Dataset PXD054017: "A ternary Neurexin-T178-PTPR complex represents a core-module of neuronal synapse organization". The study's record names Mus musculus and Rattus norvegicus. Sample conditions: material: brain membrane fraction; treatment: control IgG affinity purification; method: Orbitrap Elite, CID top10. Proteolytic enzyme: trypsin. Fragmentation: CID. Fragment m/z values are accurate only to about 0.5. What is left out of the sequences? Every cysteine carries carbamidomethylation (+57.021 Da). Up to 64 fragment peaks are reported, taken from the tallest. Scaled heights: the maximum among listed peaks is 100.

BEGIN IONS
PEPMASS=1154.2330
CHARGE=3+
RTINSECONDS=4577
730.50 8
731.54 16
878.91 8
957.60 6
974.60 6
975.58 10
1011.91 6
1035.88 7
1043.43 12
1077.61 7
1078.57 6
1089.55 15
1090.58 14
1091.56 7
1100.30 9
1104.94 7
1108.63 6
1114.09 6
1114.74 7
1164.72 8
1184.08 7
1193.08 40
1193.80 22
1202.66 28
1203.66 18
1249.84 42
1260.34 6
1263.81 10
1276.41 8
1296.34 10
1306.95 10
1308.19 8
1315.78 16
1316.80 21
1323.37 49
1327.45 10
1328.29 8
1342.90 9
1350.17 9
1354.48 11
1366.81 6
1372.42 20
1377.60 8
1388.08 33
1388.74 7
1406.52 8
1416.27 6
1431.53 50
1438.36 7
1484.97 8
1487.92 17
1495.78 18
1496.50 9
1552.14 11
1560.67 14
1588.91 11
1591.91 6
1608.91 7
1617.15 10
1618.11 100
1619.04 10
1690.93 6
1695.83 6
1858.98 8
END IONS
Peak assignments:
  730.50 y5
  974.60 y7 +DE
  1089.55 y8 +D
  1202.66 y9 +L
  1315.78 y10 +L
  1487.92 y12 +TA
  1858.98 y15 +ELE
  1043.43 y17^2 +LI
  1193.08 y20^2 +GEI
  1077.61 b9
  1263.81 b11 +GE
  957.60 y7-17
  1203.66 y9 M+1
Candidate sequences:
- VQDEESEFLGEILIELETALLDDEPHWYK, 90%
Modified residues: none | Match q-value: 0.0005 | Residues the ladder does not order: V1-L9, G10-E11, E15-E17, T18-A19, D23-E24, P25-K29